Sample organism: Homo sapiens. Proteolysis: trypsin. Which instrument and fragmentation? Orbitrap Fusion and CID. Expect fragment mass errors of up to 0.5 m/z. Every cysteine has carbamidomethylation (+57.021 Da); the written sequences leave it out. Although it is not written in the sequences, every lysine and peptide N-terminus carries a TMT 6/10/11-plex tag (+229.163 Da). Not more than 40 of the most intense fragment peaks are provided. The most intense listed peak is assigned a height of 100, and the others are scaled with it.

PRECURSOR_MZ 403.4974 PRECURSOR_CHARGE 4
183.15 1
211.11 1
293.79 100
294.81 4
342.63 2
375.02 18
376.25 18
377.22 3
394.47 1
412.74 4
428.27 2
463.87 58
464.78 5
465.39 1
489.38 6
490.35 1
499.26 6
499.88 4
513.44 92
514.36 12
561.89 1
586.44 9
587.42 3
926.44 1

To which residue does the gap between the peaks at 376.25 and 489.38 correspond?
The interval measures 113.13 and matches leucine or isoleucine (L/I), residue mass 113.08.

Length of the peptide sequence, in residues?
Residues: 10.

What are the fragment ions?
376.25 is y(1) | 489.38 is y(2) | 586.44 is y(3) | 293.79 is y(3)^2 | 428.27 is b(5)^2 | 926.44 is b(6) | 463.87 is b(6)^2 | 513.44 is b(7)^2 | 377.22 is y(1) isotope | 490.35 is y(2) isotope | 587.42 is y(3) isotope

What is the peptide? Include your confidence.
1) HPDIYAVPIK, probability 99%

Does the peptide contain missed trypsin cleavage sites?
None were missed.

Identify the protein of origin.
Tight junction protein 2 (TJP2, Q9UDY2), residues 1114 to 1123.

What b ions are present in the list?
b5, b6 and b7.

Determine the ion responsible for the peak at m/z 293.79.
m/z 293.79 is identified as y(3)^2, representing the last 3 residues (PIK), charge 2+.